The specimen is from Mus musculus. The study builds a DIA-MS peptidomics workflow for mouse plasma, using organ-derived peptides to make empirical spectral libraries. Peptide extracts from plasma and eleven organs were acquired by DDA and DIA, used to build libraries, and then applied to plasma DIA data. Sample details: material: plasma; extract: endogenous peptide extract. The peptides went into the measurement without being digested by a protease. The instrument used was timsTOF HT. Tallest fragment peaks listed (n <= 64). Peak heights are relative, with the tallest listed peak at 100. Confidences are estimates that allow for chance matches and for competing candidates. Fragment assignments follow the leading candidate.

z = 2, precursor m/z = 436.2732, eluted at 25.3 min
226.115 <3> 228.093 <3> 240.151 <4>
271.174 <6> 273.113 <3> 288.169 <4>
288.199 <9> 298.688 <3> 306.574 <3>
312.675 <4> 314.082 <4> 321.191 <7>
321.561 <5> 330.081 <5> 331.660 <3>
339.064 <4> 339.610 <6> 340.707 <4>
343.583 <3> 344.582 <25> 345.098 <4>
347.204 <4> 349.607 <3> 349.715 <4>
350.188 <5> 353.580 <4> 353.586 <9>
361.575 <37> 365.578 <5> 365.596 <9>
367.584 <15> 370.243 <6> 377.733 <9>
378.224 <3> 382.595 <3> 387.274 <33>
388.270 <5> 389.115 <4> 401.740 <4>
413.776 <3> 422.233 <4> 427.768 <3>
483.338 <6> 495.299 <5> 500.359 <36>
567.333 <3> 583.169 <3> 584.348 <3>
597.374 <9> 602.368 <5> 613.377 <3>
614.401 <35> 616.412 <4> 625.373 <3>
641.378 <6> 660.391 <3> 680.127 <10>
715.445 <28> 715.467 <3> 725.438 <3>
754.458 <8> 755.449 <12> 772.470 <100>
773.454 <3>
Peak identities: y(2)-NH3 (271.17), y(2) (288.20), y(6)-NH3²⁺ (349.72), y(3)-NH3 (370.24), y(7)-H2O²⁺ (377.73), y(7)-NH3²⁺ (378.22), y(3) (387.27), y(4)-NH3 (483.34), y(4) (500.36), b(6) (584.35), y(5)-NH3 (597.37), y(5) (614.40), y(6) (715.45), y(7)-H2O (754.46), y(7)-NH3 (755.45), y(7) (772.47)
Rank 1: VGTNLVRL
Confidence: secure
Modified residues: none; Elemental formula: C38H70N12O11; Protein match: Vacuolar protein sorting-associated protein 35 (Vps35, Q9EQH3); Position in protein: 220-227; Species: Mus musculus; Neutral mass: 870.532 Da